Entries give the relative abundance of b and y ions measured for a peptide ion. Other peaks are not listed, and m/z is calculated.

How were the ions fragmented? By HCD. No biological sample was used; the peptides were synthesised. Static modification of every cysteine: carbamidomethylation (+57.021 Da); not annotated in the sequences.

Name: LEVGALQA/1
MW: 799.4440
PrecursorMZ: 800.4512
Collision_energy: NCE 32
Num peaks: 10
218.114 53 y2
243.134 100 b2
331.198 33 y3
342.202 18 b3
399.224 20 b4
459.256 5 y5
470.261 92 b5
558.325 17 y6
583.345 33 b6
711.404 8 b7

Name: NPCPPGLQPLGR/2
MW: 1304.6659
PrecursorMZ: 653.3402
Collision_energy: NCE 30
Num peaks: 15
175.119 2 y1
212.103 7 b2
232.140 2 y2
372.134 26 b3
419.251 11 y8²⁺
442.277 12 y4
467.777 65 y9²⁺
547.792 9 y10²⁺
570.336 4 y5
596.319 6 y11²⁺
683.420 2 y6
740.441 6 y7
837.494 32 y8
934.547 100 y9
1094.578 11 y10

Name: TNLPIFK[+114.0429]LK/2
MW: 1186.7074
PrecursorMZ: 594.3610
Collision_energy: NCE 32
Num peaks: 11
147.113 2 y1
216.098 98 b2
260.197 2 y2
329.182 10 b3
430.274 16 y6²⁺
486.816 3 y7²⁺
502.335 8 y3
649.403 20 y4
762.487 11 y5
859.540 100 y6
972.624 11 y7

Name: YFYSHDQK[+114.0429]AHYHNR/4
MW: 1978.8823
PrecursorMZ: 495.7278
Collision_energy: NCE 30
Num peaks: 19
175.119 6 y1
289.162 4 y2
295.146 4 y4²⁺
311.139 11 b2
363.675 5 y5²⁺
399.194 4 y6²⁺
426.221 12 y3
473.892 41 y10³⁺
502.903 45 y11³⁺
520.263 5 y7²⁺
557.257 100 y12³⁺
584.292 12 y8²⁺
589.284 14 y4
606.280 81 y13³⁺
641.805 29 y9²⁺
710.335 22 y10²⁺
726.343 6 y5
753.851 32 y11²⁺
835.383 5 y12²⁺

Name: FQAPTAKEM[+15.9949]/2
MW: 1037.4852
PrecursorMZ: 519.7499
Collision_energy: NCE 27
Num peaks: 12
166.053 7 y1
276.134 99 b2
295.096 1 y2
346.668 15 y6²⁺
347.171 45 b3
382.186 6 y7²⁺
423.191 7 y3
494.228 6 y4
595.276 6 y5
692.328 100 y6
763.365 90 y7
873.446 3 b8

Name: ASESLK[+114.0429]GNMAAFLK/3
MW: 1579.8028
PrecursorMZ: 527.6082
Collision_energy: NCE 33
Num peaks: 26
147.113 35 y1
159.076 36 b2
204.136 1 y3²⁺
260.197 35 y2
288.119 4 b3
340.694 2 y6²⁺
375.151 7 b4
407.265 33 y3
478.302 52 y4
488.235 4 b5
547.295 42 y9²⁺
549.340 74 y5
603.837 16 y10²⁺
647.353 14 y11²⁺
680.380 34 y6
711.874 3 y12²⁺
730.373 5 b6
755.390 5 y13²⁺
787.394 2 b7
794.423 13 y7
851.444 100 y8
901.437 5 b8
1032.478 2 b9
1093.582 18 y9
1206.666 2 y10
1293.698 2 y11

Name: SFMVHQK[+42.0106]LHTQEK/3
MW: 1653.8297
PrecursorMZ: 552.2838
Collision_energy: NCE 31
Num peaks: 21
147.113 12 y1
235.108 40 b2
276.155 15 y2
321.664 2 y5²⁺
366.148 14 b3
404.214 3 y3
505.262 14 y4
527.288 9 y8²⁺
595.817 100 y9²⁺
602.276 2 b5
642.321 14 y5
645.352 49 y10²⁺
690.348 7 b11²⁺
710.872 84 y11²⁺
754.869 10 b12²⁺
755.405 11 y6
784.406 12 y12²⁺
900.440 3 b7
925.510 10 y7
1053.569 13 y8
1190.628 3 y9